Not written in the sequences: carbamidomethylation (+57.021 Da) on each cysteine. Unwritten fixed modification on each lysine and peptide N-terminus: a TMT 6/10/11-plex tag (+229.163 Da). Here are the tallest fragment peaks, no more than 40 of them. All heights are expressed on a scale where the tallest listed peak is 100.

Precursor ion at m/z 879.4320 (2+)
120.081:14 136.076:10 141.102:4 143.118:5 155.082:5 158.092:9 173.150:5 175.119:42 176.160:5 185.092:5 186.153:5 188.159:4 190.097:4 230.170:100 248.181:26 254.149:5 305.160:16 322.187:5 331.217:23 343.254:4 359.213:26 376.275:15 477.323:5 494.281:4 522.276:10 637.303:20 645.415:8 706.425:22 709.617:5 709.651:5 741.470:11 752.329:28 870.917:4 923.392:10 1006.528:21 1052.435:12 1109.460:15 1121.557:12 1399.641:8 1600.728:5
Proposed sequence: EYDDNGEGITIFR
Assignment confidence: 99%
Calculated mass: 1756.8471 Da
Mass error: +1.3 ppm
Backbone bonds with an ion: 9 of 12
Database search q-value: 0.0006
Organism: Mus musculus
Peak assignments: 175.119: y1, 322.187: y2, 706.425: y6, 1006.528: y9, 1121.557: y10, 1399.641: y12, 359.213: b1, 522.276: b2, 637.303: b3, 752.329: b4, 923.392: b6, 1052.435: b7, 1109.460: b8, 158.092: y1-NH3, 305.160: y2-NH3, 331.217: a1, 494.281: a2, 870.917: p-NH3 2+, 120.081: F immonium, 136.076: Y immonium, 230.170: whole tag

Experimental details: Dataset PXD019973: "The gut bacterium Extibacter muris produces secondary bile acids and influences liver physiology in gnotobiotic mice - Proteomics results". Organism: Mus musculus. The sample: material: liver. Protease: trypsin. Source instrument: Q Exactive HF.